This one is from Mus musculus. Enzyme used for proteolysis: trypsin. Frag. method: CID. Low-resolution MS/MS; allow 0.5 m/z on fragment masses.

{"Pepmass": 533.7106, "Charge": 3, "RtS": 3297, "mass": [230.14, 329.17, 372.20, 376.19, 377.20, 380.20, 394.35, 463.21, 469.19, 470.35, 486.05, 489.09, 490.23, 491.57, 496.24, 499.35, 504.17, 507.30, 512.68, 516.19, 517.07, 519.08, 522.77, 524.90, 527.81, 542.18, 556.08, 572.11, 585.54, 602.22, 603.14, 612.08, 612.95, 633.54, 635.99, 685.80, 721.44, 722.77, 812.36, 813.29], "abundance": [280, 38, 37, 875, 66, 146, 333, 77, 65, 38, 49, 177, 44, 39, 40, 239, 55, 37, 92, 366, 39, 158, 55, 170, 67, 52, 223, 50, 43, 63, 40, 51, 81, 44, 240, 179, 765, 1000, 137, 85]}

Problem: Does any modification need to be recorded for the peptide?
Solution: Yes, specifically a TMT 6/10/11-plex tag on the N-terminus, a TMT 6/10/11-plex tag on K3 and a TMT 6/10/11-plex tag on K8.

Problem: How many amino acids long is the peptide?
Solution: Number of residues: 8.

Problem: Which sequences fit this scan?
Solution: (tmt)-VTK(tmt)PLLLK(tmt), almost certain

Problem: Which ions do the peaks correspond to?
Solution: b1 (329.17), y1 (376.19), y1+i (377.20), b3²⁺ (394.35), y2 (489.09), y2+i (490.23), b5²⁺ (499.35), b6²⁺ (556.08), y6²⁺ (585.54), y3 (602.22), y7²⁺ (635.99), y5 (812.36), y5+i (813.29)

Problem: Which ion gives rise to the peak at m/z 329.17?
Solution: Identity of m/z 329.17: b1 - the first residue (V), charge 1+.

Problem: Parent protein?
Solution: Copine-6 (Cpne6, Q9Z140), residues 123 to 130.